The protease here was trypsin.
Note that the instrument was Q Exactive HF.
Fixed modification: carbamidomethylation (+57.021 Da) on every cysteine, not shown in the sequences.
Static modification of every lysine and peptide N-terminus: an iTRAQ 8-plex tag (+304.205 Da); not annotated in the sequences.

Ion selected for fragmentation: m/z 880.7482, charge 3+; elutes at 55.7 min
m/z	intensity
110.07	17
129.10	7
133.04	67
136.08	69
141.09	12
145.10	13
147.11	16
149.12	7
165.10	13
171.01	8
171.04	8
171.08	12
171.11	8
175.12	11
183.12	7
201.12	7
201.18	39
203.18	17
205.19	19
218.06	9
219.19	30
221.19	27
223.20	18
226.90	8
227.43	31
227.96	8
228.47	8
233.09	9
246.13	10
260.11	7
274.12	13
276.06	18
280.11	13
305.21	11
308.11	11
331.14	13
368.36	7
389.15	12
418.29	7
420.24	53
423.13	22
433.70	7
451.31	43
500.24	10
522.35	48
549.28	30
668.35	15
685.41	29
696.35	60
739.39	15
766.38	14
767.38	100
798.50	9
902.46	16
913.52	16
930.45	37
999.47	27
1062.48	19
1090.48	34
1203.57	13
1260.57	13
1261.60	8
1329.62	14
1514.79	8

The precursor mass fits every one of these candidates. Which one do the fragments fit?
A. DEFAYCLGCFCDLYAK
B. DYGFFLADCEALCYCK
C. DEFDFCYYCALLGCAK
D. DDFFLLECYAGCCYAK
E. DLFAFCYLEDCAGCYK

A, which is DEFAYCLGCFCDLYAK. Tally of matched b and y ions: 13 for A, 2 for B, 5 for C, 5 for D and 4 for E.

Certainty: 0.99
What each peak is: 133.04 = imm(C(cam)), 136.08 = imm(Y), 171.11 = internal LG, 218.06 = internal GC, 246.13 = internal CL-CO, 274.12 = internal CL, 276.06 = internal CD, 305.21 = intact tag, 308.11 = internal CF, 331.14 = internal CLG, 420.24 = b1, 451.31 = y1, 522.35 = y2, 549.28 = b2, 668.35 = a3, 685.41 = y3, 696.35 = b3, 739.39 = a4, 767.38 = b4, 798.50 = y4, 913.52 = y5, 930.45 = b5, 1062.48 = a6, 1090.48 = b6, 1203.57 = b7, 1260.57 = b8